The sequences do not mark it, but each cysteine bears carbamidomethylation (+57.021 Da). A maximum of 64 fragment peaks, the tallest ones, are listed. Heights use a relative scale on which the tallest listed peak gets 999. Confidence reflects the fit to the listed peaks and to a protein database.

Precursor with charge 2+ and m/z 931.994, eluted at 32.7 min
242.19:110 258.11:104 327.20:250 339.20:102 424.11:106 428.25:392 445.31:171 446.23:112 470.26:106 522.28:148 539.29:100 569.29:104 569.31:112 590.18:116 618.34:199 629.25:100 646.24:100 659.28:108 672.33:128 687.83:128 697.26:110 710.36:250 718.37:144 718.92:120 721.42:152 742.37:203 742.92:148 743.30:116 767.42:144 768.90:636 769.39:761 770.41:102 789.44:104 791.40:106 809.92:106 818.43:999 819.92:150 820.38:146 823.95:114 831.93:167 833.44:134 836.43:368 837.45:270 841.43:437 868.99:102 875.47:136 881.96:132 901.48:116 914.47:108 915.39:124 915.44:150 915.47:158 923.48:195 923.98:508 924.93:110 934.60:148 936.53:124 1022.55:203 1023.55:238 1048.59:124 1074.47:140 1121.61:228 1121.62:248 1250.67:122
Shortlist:
1. NLVTGEQVSVDFEGLKK (confidence 0.85)
PTMs: none
Chemical formula: C82H135N21O28
Backbone bonds with an ion: 7 of 16
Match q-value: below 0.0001
Residues whose order the peaks leave open: N1-L2, G5-Q7, S9-D11, F12-E13, G14-K17
Peak labels: 445.31 = y4+ | 721.42 = y6+ | 1022.55 = y9+ | 1121.62 = y10+ | 718.37 = y13++ | 768.90 = y14++ | 818.43 = y15++ | 327.20 = b3+ | 428.25 = b4+ | 742.37 = b7+ | 841.43 = b8+ | 809.92 = y15-NH3++ | 923.48 = parent-NH3++ | 769.39 = y14++ iso1 | 1023.55 = y9+ iso1

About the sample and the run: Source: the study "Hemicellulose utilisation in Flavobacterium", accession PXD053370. The sample under study is from Flavobacterium sp. F52. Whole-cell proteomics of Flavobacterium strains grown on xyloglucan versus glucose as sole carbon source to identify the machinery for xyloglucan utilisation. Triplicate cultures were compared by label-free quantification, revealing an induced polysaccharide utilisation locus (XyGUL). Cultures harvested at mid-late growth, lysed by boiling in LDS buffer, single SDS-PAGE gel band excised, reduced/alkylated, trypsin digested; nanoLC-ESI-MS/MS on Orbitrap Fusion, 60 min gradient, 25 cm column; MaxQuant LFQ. The sample: strain: DSM2064 (UW101); material: whole cells; medium: minimal A medium with xyloglucan. Enzyme: trypsin. The instrument was Orbitrap Fusion.